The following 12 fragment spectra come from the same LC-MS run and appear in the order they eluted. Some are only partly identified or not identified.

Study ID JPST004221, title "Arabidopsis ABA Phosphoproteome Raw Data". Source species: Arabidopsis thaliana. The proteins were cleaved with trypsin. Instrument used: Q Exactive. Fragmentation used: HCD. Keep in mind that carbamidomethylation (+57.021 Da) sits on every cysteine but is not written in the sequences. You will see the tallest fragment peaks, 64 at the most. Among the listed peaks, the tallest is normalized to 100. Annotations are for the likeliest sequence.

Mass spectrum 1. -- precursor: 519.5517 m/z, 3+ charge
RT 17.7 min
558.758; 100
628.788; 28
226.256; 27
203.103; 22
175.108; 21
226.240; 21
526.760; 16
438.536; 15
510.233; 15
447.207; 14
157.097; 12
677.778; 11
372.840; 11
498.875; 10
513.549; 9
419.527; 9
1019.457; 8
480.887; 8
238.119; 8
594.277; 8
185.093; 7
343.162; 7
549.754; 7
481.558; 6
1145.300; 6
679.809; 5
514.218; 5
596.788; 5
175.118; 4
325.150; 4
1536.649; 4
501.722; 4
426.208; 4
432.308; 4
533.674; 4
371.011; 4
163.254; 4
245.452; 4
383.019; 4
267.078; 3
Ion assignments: 558.758 = y9^2, 628.788 = y11-98^2, 203.103 = b2, 175.108 = a2, 526.760 = y9-64^2, 510.233 = y8^2, 677.778 = y11^2, 513.549 = precursor-18^3, 1019.457 = y8, 594.277 = y10^2, 185.093 = b2-18, 343.162 = b4-98, 549.754 = y9-18^2, 175.118 = y1, 501.722 = y8-17^2
Interpretation: TTS(ph)APPNM(ox)DDQKR (fairly confident, 90%)

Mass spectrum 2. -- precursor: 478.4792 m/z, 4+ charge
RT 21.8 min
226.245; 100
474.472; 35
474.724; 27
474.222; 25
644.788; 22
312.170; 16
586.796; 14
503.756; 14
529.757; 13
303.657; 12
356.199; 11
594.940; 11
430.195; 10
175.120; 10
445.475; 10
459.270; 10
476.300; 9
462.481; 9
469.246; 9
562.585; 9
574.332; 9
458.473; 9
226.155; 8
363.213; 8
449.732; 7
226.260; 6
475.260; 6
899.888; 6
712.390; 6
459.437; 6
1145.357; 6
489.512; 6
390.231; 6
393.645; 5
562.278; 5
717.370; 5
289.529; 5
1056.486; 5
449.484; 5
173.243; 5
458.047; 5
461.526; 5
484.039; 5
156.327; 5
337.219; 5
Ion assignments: 474.472 = precursor-17^4 M+1, 474.724 = precursor-17^4 M+2, 474.222 = precursor-17^4, 644.788 = y11^2, 312.170 = b5^2, 503.756 = y9-98^2, 303.657 = b5-17^2, 356.199 = y6^2, 594.940 = y15^3, 430.195 = y11^3, 175.120 = y1, 459.270 = b4-17, 476.300 = b4, 462.481 = precursor-64^4, 469.246 = y8^2, 562.585 = y14^3, 574.332 = y5, 226.155 = b2, 363.213 = b3, 475.260 = y4
Interpretation: KPHLM(ox)PSS(ph)PEHVDGKR (confident, 98%)

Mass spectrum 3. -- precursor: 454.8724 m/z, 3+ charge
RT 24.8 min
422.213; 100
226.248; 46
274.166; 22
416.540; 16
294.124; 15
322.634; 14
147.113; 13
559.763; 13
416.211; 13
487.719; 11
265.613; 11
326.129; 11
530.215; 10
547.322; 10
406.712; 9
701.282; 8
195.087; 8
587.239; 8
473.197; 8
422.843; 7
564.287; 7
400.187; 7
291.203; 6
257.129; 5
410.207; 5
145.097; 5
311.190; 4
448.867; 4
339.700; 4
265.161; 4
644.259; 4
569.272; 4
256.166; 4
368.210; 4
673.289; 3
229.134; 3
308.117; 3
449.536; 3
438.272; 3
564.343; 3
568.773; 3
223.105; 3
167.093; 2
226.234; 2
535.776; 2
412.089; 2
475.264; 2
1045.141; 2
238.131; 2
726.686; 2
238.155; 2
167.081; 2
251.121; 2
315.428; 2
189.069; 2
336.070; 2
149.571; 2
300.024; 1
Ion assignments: 147.113 = y1, 530.215 = b5, 701.282 = b7, 587.239 = b6, 448.867 = precursor-18^3
Interpretation: IGDEDGNVDETAK (fairly confident, 90%)

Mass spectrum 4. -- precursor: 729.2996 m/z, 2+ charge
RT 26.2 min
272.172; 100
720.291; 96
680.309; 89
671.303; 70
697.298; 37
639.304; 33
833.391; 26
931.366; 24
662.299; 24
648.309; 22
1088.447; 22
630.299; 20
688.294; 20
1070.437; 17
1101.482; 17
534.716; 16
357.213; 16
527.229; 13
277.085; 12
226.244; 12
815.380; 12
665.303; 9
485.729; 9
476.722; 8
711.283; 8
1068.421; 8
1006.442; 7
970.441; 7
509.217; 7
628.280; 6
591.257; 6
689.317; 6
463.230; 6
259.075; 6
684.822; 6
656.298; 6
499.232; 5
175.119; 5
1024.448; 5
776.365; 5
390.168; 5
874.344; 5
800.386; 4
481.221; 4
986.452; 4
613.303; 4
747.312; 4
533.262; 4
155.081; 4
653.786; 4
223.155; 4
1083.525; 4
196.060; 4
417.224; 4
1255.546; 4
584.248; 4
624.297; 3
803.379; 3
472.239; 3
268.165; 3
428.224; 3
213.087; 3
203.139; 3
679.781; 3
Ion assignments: 272.172 = y2, 720.291 = precursor-18^2, 680.309 = precursor-98^2, 697.298 = precursor-64^2, 833.391 = y8-98, 931.366 = y8, 1088.447 = b10-98, 534.716 = y9^2, 527.229 = b4, 277.085 = b2, 485.729 = y9-98^2, 711.283 = y6, 1068.421 = y9, 970.441 = y9-98, 509.217 = b4-18, 591.257 = y10^2, 463.230 = b4-64, 259.075 = b2-18, 499.232 = a4, 175.119 = y1, 776.365 = y7-98, 390.168 = b3, 874.344 = y7, 613.303 = y6-98, 747.312 = b6, 1083.525 = y10-98, 584.248 = b5, 428.224 = y4-98, 213.087 = b2-64
Interpretation: EM(ox)LHGYNASS(ph)PR (fairly confident, 95%); EM(ox)LHGYNAS(ph)SPR (doubtful, 5%)
The fragments leave the site open.

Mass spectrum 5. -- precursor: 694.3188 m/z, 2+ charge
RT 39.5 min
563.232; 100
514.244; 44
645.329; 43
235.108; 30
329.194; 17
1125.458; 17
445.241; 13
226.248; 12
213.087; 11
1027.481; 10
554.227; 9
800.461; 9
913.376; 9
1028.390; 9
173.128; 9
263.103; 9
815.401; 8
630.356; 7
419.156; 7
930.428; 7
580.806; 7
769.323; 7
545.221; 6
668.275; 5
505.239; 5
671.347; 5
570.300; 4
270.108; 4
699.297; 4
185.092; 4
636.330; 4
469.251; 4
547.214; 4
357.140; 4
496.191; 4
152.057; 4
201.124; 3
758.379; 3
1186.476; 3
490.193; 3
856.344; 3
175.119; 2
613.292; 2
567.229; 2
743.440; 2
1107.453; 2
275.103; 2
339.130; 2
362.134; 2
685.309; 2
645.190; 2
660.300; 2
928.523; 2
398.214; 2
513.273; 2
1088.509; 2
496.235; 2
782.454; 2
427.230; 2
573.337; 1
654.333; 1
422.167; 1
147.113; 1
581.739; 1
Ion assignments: 645.329 = precursor-98^2, 445.241 = y5, 800.461 = y9, 630.356 = y7, 419.156 = b4-98, 580.806 = y13-98^2, 547.214 = b6-98, 490.193 = b5-98, 743.440 = y8, 275.103 = b2-18, 362.134 = b3-98, 685.309 = precursor-18^2, 645.190 = b6, 660.300 = b7-98, 928.523 = y11, 782.454 = y9-18, 427.230 = y5-18, 573.337 = y6, 147.113 = y1
Interpretation: (ac)-SYS(ph)GAGLGKPGSGK (leaning, 70%); (ac)-S(ph)YSGAGLGKPGSGK (doubtful, 25%)
The fragments leave the site open.

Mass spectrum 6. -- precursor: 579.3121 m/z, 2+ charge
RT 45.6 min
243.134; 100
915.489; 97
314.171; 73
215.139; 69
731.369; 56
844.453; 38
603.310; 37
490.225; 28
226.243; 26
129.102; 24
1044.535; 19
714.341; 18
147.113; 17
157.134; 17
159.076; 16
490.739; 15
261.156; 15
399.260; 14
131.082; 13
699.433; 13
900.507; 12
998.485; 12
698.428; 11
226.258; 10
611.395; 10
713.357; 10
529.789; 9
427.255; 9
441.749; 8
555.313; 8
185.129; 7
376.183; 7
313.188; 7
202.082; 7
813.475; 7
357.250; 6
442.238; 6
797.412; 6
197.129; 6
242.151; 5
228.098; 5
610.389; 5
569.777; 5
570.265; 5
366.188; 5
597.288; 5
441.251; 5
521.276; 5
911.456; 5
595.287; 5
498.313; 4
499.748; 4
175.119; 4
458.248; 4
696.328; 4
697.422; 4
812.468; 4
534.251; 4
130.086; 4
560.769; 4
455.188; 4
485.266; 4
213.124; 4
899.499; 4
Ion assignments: 243.134 = b2, 915.489 = y8, 314.171 = b3, 215.139 = a2, 731.369 = y6, 844.453 = y7, 603.310 = y5, 490.225 = y4, 129.102 = y1-18, 1044.535 = y9, 714.341 = y6-17, 147.113 = y1, 157.134 = internal-AI-28, 261.156 = y2, 399.260 = a4, 713.357 = y6-18, 427.255 = b4, 555.313 = b5, 185.129 = internal-AI, 376.183 = y3, 313.188 = internal-AIQ, 242.151 = internal-IQ, 366.188 = y6^2, 458.248 = y8^2, 130.086 = y1-17
Interpretation: LEAIQINDNK (confident, 99%)

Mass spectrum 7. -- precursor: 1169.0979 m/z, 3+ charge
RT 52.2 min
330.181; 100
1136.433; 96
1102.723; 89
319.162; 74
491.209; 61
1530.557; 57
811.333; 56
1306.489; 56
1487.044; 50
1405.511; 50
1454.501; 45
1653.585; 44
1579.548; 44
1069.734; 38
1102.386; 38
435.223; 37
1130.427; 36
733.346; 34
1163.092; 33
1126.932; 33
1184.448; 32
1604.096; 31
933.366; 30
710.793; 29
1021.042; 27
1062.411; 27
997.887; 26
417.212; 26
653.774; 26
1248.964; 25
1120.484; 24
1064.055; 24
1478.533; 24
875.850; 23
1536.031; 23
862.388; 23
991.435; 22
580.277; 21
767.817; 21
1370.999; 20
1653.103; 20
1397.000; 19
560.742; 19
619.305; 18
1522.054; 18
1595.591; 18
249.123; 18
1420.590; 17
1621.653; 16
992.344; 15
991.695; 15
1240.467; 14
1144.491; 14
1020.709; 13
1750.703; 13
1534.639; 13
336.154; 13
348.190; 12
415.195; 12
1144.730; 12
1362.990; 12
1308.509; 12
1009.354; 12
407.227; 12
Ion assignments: 330.181 = b3-18, 1136.433 = precursor-98^3, 1102.723 = y28^3 M+1, 319.162 = y3, 491.209 = y5, 1530.557 = y27-98^2, 811.333 = y15^2, 1306.489 = y23^2, 1487.044 = y26-98^2, 1405.511 = y25-98^2, 1454.501 = y25^2, 1579.548 = y27^2, 1102.386 = y28^3, 435.223 = b4, 733.346 = y7, 1163.092 = precursor-18^3, 1126.932 = y20^2, 1184.448 = y21^2, 1604.096 = y28-98^2, 933.366 = y17^2, 710.793 = y13^2, 1062.411 = y19^2, 997.887 = y18^2, 417.212 = b4-18, 653.774 = y12^2, 1248.964 = y22^2, 1120.484 = y10, 875.850 = y16^2, 1536.031 = y26^2, 862.388 = y8, 991.435 = y9, 580.277 = b5-18, 767.817 = y14^2, 1370.999 = y24^2, 560.742 = y10^2, 619.305 = y6, 249.123 = internal-TF, 1420.590 = y13, 1621.653 = y15, 1750.703 = y16, 1534.639 = y14, 336.154 = internal-TFS, 348.190 = b3, 415.195 = internal-NKGD, 1009.354 = b8, 407.227 = a4
Interpretation: VTFSYS(ph)EDEDEEEDESNNGEEEENKGDGDK (confident, 99%)

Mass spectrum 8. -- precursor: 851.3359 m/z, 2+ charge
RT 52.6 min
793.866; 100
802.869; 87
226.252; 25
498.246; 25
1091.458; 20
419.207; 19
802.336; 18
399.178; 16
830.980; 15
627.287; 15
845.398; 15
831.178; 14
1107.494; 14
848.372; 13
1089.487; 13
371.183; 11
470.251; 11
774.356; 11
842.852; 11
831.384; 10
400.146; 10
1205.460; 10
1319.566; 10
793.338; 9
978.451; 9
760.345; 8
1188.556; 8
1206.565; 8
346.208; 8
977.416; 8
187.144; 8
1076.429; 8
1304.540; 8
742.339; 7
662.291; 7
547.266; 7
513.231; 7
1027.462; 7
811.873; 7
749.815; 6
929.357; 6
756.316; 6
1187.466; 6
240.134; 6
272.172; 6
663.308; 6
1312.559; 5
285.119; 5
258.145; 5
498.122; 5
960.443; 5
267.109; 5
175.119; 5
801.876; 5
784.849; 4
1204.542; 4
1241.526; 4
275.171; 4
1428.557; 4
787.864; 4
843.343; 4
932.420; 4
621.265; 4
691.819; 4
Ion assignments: 1091.458 = y8, 419.207 = y3, 802.336 = precursor-98^2, 848.372 = y6, 400.146 = b4-98, 1319.566 = y10, 977.416 = y7, 662.291 = y5, 547.266 = y4, 513.231 = b5-98, 1027.462 = y8-64, 756.316 = b7-98, 285.119 = b3-98, 498.122 = b4, 175.119 = y1, 1204.542 = y9
Interpretation: S(ph)SQDINEWDQPM(ox)R (leaning, 65%); SS(ph)QDINEWDQPM(ox)R (doubtful, 35%)
The fragments leave the site open.

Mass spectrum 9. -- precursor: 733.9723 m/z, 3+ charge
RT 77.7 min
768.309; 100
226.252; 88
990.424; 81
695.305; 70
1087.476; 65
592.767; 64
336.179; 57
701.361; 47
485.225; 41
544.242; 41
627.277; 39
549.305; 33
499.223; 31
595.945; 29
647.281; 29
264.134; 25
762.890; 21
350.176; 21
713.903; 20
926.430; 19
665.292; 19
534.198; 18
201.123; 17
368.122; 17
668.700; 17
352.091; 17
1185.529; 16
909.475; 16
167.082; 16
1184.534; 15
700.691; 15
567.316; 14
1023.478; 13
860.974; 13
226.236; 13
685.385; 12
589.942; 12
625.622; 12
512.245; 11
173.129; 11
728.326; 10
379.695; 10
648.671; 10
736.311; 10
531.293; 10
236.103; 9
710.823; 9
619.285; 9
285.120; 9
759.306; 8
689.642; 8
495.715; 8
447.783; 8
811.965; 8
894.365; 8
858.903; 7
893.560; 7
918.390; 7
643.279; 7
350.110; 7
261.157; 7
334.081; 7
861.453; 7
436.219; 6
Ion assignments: 768.309 = y13^2, 990.424 = y8, 1087.476 = y9, 592.767 = y10^2, 544.242 = y9^2, 627.277 = y11-98^2, 647.281 = b6-18, 926.430 = y8-64, 665.292 = b6, 534.198 = b5-18, 201.123 = b2, 368.122 = b3, 352.091 = internal-SS(ph)P, 1185.529 = y10 M+1, 1184.534 = y10, 567.316 = b6-98, 1023.478 = y9-64, 512.245 = y9-64^2, 173.129 = a2, 736.311 = y13-64^2, 759.306 = y13-18^2, 495.715 = y8^2, 918.390 = b9-98, 643.279 = y5, 350.110 = b3-18, 334.081 = internal-SS(ph)P-18
Interpretation: LSS(ph)PSLPSS(ph)PPPSYYM(ox)GEK (fairly confident, 85%)

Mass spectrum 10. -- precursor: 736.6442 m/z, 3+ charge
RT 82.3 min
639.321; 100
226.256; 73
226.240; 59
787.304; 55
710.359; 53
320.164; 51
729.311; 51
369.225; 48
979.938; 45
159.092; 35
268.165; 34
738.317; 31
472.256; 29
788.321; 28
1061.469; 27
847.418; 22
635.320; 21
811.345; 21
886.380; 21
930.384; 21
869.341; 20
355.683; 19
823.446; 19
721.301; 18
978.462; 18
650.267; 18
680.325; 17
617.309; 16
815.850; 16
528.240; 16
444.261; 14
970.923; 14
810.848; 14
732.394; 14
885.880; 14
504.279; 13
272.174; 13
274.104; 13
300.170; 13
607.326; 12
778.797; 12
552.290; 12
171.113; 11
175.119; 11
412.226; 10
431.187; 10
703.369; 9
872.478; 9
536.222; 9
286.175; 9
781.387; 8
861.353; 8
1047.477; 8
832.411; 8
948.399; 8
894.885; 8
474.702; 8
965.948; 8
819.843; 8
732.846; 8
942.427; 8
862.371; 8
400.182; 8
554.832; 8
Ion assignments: 787.304 = y14^2, 369.225 = y3, 159.092 = immonium W, 268.165 = b3-18, 738.317 = y14-98^2, 472.256 = b4, 635.320 = b5, 721.301 = y6, 650.267 = y5, 617.309 = b5-18, 528.240 = internal-PSSQQ, 444.261 = a4, 272.174 = y2, 607.326 = a5, 778.797 = y14-17^2, 552.290 = y5-98, 175.119 = y1, 431.187 = y8-98^2, 536.222 = y4, 286.175 = b3, 861.353 = y8-98, 948.399 = y9-98, 474.702 = y9-98^2, 819.843 = y15-98^2, 400.182 = internal-PSSQ
Interpretation: ATLWYPSSQQSS(ph)AANS(ph)PPR (tentative, 55%); ATLWYPSSQQS(ph)SAANS(ph)PPR (tentative, 40%)
The fragments leave the site open.

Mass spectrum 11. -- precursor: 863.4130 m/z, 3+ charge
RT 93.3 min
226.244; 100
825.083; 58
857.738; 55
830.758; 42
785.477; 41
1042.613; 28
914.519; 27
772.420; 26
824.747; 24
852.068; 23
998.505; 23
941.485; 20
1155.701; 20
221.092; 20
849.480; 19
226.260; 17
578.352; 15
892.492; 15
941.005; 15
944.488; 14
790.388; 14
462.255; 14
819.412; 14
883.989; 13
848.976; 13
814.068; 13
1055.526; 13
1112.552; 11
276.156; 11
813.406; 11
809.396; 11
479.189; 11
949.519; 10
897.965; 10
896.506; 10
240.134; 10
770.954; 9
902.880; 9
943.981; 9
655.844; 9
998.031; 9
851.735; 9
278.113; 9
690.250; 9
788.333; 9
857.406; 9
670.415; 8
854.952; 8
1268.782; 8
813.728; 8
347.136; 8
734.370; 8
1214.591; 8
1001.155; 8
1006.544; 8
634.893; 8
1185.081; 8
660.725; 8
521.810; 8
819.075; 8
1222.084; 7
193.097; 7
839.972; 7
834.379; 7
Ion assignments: 857.738 = precursor-17^3, 830.758 = precursor-98^3, 785.477 = y7, 1042.613 = y9, 914.519 = y8, 998.505 = y18^2, 941.485 = y17^2, 1155.701 = y10, 221.092 = b2, 849.480 = y16-98^2 M+1, 578.352 = y10^2, 892.492 = y17-98^2, 462.255 = y4, 848.976 = y16-98^2, 1055.526 = y19^2, 1112.552 = y20^2, 276.156 = y2, 479.189 = b5, 949.519 = y18-98^2, 897.965 = y16^2, 896.506 = y8-18, 770.954 = y14^2, 278.113 = b3, 690.250 = b7-17, 857.406 = precursor-18^3, 670.415 = y12^2, 1268.782 = y11, 347.136 = b4-18, 1006.544 = y19-98^2, 634.893 = y11^2, 521.810 = y9^2, 193.097 = a2
Interpretation: YGGSNNNSS(ph)SSNALLKEPLLSVEK (tentative, 55%); YGGSNNNSSS(ph)SNALLKEPLLSVEK (doubtful, 35%); YGGSNNNSSSS(ph)NALLKEPLLSVEK (doubtful, 5%)
The fragments leave the site open.

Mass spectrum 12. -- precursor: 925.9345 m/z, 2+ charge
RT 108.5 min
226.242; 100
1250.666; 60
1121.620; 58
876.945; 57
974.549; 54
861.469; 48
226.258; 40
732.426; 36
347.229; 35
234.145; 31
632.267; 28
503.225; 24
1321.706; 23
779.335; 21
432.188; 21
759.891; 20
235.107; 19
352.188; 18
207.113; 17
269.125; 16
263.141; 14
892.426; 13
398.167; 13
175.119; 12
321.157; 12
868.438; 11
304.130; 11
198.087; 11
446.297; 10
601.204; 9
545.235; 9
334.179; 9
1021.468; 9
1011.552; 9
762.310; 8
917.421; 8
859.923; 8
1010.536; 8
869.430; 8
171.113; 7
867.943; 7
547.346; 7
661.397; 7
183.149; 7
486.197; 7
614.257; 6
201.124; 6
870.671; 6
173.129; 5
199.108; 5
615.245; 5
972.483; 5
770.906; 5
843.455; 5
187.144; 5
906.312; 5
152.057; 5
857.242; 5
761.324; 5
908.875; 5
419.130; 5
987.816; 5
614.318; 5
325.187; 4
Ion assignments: 1250.666 = y11, 1121.620 = y10, 876.945 = precursor-98^2, 974.549 = y9, 861.469 = y8, 732.426 = y7, 347.229 = y3, 234.145 = y2, 632.267 = b6-98, 503.225 = b5-98, 1321.706 = y12, 779.335 = b7-98, 432.188 = b4-98, 759.891 = y14-98^2, 235.107 = b2, 207.113 = a2, 892.426 = b8-98, 304.130 = b3-98, 446.297 = y4, 601.204 = b5, 1021.468 = b9-98, 917.421 = precursor-17^2, 547.346 = y5, 201.124 = internal-TV, 173.129 = internal-TV-28, 843.455 = y8-18
Interpretation: SFS(ph)QAEFLEANTVLSK (confident, 98%)